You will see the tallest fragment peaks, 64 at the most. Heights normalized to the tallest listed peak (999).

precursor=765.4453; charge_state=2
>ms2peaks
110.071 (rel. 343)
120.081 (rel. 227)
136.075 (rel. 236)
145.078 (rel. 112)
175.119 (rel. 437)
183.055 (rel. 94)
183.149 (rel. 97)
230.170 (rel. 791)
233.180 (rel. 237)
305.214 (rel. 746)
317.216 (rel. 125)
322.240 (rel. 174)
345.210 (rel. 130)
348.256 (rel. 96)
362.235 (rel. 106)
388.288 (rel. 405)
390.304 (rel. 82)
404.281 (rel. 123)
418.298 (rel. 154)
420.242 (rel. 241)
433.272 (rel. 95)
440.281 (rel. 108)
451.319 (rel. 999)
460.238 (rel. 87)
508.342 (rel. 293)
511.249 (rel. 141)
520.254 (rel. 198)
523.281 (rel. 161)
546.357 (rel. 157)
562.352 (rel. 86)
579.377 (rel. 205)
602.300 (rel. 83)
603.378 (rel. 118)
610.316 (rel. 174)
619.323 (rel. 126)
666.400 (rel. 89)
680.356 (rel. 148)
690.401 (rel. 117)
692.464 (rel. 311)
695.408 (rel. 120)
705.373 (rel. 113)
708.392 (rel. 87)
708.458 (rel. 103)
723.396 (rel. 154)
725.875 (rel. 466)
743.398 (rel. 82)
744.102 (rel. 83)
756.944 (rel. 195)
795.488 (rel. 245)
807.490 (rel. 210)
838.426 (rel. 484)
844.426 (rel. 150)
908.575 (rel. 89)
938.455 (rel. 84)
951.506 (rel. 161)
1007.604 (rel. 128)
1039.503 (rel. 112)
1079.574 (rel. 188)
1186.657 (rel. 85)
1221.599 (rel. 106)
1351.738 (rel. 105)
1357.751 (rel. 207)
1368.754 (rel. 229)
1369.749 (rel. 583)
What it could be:
- [TMTpro]-W[Dioxidation]SIDLQK[TMTpro] (confidence 90%)
Modified residues: a TMTpro tag on the N-terminus, dioxidation on W1 and a TMTpro tag on K7 | Formula: C57[13C]14H114N12[15N]4O20 | Precursor error: +0.9 ppm | Intensity explained: 31% | Backbone bonds with an ion: 6 of 6 | Species: Mus musculus | Neutral mass: 1528.876 Da | Order not fixed by the main ion series: none
What each peak is:
305.214	whole tag
451.319	y1
523.281	b1
562.352	y2-NH3
579.377	y2
610.316	b2
692.464	y3
695.408	a3
723.396	b3
807.490	y4
838.426	b4
951.506	b5
1007.604	y6
1079.574	b6

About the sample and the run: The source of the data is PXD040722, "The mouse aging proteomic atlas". The sample originates from Mus musculus. Sample conditions: strain: C57BL/6J; genotype: wild type; mixed in run: ages 6, 15, 24 and 30 months. The sample was digested using trypsin. Mass spectrometer: Orbitrap Fusion Lumos.